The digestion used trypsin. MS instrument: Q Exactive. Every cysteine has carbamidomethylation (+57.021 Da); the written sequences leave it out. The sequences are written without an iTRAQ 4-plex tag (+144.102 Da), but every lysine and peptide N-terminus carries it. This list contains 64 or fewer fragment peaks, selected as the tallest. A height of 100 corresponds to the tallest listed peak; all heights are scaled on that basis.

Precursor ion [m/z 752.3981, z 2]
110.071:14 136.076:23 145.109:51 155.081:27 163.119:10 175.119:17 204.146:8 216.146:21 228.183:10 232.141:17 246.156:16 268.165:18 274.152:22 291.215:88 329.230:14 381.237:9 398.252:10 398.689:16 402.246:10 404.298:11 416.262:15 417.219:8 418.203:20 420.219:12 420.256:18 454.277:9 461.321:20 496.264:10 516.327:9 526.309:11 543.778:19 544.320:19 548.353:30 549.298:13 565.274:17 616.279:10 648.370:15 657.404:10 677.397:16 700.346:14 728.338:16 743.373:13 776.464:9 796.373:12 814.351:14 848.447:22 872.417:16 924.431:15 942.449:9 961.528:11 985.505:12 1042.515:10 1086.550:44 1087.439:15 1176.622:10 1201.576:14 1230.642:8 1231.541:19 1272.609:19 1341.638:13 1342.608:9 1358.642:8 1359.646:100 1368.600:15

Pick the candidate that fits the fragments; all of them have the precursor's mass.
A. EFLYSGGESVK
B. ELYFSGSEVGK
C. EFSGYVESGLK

Which one? C, EFSGYVESGLK. Tally of matched b and y ions: 3 for A, 3 for B and 10 for C.

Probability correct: 99%
Assigned peaks: 136.08 (immonium Y) | 145.11 (tag ion) | 246.16 (a1) | 274.15 (b1) | 291.22 (y1) | 404.30 (y2) | 461.32 (y3) | 548.35 (y4) | 565.27 (b4) | 677.40 (y5) | 700.35 (a5) | 728.34 (b5) | 776.46 (y6) | 1230.64 (y10)